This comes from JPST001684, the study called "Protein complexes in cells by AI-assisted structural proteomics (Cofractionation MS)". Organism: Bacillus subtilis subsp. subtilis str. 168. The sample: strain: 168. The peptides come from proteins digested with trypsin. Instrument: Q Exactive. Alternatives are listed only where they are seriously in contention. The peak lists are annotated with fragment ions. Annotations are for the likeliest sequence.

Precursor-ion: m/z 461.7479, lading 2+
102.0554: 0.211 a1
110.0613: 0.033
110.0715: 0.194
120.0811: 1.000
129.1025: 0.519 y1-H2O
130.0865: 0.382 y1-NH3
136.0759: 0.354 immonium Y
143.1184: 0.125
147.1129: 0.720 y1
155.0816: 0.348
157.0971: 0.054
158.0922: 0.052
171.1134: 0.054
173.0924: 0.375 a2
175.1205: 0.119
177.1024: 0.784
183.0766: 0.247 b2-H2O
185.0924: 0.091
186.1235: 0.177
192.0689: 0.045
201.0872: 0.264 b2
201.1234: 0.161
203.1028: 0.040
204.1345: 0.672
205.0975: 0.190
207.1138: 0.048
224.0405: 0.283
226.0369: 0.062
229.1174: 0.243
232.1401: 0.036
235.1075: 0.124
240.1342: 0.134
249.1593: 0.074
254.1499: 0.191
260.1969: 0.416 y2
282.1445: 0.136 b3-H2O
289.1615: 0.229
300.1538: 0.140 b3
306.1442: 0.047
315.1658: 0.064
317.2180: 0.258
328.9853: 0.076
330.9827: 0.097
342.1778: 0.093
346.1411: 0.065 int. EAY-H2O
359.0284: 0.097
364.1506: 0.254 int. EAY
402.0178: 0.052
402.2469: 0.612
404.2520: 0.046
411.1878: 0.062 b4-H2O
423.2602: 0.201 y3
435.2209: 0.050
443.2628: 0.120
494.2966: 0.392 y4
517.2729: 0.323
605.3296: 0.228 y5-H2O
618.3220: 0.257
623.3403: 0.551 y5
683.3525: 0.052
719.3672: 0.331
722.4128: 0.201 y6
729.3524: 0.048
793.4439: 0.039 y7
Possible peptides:
* EAVEAYIK	confident
Mods: none
Formula: C42H67N9O14
Mass error: +0.5 ppm
Bond coverage: 7 of 7